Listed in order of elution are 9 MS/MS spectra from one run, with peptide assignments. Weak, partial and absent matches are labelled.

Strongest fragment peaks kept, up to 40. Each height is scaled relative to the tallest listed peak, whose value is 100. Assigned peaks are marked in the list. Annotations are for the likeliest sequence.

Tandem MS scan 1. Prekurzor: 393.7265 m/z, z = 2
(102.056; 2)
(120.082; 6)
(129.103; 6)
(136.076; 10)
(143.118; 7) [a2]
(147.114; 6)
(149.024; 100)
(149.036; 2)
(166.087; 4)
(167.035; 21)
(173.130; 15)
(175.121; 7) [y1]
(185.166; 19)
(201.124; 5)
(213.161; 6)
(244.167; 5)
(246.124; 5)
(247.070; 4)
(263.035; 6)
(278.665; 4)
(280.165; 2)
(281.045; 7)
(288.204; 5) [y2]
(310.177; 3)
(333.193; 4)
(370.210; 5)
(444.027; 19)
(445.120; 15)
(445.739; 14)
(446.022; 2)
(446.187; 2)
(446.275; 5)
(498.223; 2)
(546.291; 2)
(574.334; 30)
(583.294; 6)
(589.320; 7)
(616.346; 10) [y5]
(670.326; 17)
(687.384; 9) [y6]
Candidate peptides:
  VADVNLR, likely

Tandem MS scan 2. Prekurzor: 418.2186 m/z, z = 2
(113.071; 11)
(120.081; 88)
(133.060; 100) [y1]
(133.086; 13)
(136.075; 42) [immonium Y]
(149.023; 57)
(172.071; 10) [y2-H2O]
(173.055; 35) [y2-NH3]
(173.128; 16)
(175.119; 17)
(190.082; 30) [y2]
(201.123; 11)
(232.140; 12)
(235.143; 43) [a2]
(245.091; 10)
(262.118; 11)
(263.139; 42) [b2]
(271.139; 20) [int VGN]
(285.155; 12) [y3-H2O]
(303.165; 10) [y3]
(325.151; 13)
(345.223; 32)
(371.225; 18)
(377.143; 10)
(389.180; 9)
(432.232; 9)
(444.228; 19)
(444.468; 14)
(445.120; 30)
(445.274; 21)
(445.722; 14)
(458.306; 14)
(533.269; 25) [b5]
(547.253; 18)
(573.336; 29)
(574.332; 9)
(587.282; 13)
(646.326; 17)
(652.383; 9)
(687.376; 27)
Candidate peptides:
  VYVGNLGN, confident
Chemical formula: C37H58N10O12 | Peptide ends: one end was not made by the enzyme | Order not fixed by the main ion series: V1-Y2, V3-N5

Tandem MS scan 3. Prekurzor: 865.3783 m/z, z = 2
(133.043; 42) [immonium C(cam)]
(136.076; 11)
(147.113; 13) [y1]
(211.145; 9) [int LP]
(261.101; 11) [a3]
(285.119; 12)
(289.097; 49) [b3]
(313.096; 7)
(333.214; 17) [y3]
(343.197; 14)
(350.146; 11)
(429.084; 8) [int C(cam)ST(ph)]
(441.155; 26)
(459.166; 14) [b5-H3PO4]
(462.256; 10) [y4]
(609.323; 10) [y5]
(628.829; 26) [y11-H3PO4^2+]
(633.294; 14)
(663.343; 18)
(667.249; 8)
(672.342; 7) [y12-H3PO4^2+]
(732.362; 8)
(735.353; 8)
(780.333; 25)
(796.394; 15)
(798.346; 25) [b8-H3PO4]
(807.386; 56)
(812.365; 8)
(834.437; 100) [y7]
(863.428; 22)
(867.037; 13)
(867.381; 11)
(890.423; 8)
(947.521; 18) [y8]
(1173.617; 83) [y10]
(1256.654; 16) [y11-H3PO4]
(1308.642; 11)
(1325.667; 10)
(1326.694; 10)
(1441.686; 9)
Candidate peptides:
  GAC(cam)ST(ph)PELPQFESVK, confident
Chemical formula: C71H113N18O28PS | Order not fixed by the main ion series: G1-C3, S4-T5, P6-E7, P9-Q10, S13-V14

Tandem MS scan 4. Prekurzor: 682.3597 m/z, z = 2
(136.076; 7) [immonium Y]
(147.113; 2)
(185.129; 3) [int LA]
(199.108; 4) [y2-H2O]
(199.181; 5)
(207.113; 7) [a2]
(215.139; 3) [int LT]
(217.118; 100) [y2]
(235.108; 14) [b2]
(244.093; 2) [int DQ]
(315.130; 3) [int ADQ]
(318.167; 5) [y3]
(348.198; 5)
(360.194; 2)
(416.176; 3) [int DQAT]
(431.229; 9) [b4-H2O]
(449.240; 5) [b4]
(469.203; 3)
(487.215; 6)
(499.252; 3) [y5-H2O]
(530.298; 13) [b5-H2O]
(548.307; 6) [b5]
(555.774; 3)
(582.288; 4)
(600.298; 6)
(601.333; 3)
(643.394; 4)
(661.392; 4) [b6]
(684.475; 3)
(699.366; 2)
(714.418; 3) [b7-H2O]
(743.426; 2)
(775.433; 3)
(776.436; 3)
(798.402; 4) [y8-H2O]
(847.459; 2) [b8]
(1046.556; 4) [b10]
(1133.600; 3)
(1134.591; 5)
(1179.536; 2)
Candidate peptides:
  AYLTVLADQATPT, confident
Chemical formula: C61H98N14O21 | Peptide ends: one end was not made by the enzyme | Order not fixed by the main ion series: A1-Y2, L3-T4, A7-D8, Q9-A10, P12-T13

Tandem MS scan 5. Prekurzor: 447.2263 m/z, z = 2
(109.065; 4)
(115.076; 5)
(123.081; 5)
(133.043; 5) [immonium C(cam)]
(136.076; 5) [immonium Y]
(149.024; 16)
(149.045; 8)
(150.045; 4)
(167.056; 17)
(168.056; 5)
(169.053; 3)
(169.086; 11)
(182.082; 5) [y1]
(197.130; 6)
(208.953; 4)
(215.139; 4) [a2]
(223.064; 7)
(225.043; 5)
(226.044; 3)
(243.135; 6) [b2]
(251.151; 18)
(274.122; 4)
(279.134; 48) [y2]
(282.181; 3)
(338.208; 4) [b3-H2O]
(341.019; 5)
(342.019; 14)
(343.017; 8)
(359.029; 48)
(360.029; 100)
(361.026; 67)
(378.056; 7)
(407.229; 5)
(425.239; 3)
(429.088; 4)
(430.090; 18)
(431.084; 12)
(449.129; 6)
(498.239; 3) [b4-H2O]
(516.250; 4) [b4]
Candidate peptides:
  ELIC(cam)VPY, possible
  EIIC(cam)VPY, possible
Mass alone cannot separate the I and L versions.

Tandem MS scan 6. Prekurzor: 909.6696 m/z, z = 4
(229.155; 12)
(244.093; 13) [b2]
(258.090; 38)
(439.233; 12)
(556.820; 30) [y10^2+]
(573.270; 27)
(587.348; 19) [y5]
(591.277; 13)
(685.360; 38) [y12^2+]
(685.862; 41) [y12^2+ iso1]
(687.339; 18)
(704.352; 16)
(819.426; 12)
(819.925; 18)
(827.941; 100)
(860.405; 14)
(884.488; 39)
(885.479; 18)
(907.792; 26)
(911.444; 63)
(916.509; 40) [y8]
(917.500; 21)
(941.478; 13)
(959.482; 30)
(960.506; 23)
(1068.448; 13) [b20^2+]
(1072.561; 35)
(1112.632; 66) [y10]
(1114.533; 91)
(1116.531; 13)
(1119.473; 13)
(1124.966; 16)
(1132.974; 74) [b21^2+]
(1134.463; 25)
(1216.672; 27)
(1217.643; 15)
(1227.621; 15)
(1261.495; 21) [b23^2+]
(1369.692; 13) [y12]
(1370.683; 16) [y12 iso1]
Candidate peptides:
  NEDSPGPPIGSHHAFFSDDQEPC(cam)PVTDIADLIR picked at isotope +2, possible

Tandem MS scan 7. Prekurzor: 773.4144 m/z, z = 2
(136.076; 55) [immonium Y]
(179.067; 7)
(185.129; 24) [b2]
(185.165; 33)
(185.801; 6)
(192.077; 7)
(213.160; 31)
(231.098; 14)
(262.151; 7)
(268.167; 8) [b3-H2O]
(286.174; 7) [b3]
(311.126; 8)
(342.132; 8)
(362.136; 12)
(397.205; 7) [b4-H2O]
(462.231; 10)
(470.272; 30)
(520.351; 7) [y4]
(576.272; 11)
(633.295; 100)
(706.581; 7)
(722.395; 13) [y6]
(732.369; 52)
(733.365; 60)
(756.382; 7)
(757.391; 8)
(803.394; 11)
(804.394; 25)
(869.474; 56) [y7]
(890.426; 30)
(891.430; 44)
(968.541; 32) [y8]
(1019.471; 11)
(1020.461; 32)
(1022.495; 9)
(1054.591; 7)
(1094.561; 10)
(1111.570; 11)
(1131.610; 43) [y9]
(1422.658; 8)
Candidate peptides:
  LATEYVFSDFLLK, confident
Chemical formula: C75H112N14O21 | Peptide ends: one end was not made by the enzyme | Order not fixed by the main ion series: L1-A2, S8-D9, F10-K13

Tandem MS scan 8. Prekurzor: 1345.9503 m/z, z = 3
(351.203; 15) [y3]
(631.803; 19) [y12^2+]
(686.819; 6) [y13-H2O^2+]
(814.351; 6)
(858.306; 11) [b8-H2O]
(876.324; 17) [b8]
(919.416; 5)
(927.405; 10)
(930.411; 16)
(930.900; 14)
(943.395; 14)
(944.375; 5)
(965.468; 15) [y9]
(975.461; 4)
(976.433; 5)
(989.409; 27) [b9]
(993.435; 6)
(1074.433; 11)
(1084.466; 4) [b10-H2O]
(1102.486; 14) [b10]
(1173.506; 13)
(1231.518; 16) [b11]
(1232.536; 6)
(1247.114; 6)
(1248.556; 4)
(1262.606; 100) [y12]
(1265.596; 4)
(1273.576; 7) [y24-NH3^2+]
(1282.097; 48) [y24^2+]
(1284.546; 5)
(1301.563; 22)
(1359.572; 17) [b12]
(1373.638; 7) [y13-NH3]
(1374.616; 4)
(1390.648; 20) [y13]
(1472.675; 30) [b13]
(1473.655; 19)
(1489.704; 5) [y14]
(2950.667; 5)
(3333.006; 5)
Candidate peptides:
  DGQEETSEIIEQIPASESNVEEMVQPAESQANDVGFK picked at isotope +1, probable
Chemical formula: C168H264N44O69S | Order not fixed by the main ion series: D1-E8, P14-M23, P26-E28, S29-V34, G35-K37

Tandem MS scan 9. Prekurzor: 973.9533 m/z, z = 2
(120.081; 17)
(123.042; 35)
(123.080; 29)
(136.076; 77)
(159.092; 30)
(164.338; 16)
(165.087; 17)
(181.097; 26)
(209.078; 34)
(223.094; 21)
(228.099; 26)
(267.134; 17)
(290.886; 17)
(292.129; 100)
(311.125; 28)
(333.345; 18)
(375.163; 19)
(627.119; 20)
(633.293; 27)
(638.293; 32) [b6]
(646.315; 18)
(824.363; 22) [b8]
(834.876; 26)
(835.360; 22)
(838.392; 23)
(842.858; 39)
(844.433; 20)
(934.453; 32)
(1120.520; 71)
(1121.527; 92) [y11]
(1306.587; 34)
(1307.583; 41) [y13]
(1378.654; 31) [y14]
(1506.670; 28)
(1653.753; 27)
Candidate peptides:
  SHVNEAGESKSAASEEGQK picked at isotope +2, unlikely

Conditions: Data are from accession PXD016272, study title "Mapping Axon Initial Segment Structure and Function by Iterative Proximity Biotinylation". The sample was sourced from Rattus norvegicus. The sample: strain: Sprague-Dawley; material: primary hippocampal neurons; extract: streptavidin pull-down of biotinylated proteins. For digestion, trypsin was used. Fragmentation technique: HCD.